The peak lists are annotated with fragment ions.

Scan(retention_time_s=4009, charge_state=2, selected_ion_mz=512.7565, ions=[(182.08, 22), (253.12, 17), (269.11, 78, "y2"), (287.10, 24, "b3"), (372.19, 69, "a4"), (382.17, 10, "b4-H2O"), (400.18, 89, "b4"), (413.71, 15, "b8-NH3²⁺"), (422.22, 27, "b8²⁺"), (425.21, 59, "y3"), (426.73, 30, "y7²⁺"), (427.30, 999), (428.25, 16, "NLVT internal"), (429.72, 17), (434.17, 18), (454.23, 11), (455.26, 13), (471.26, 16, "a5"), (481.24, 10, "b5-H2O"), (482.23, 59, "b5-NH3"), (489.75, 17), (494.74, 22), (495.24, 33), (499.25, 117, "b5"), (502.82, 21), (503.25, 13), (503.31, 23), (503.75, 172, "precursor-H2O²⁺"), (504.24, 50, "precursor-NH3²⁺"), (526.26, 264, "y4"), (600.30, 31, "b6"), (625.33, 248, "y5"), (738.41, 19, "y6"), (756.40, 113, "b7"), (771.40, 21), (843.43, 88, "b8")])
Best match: GDNLVTRSY
ID confidence: high, 99%
Modified residues: none; Bond coverage: 7 of 8; Protein: Prelamin-A/C (LMNA, P02545); Organism: Homo sapiens; Precursor neutral mass: 1023.498 Da; Order not shown by the fragments: G1-D2

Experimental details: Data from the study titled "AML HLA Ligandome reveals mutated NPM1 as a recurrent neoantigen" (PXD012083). Sample species: Homo sapiens. Recorded for this sample: material: peripheral blood mononuclear cells; clinical group: acute myeloid leukemia; extract: HLA-bound peptides (immunoprecipitation). Protease: none. These are CID spectra.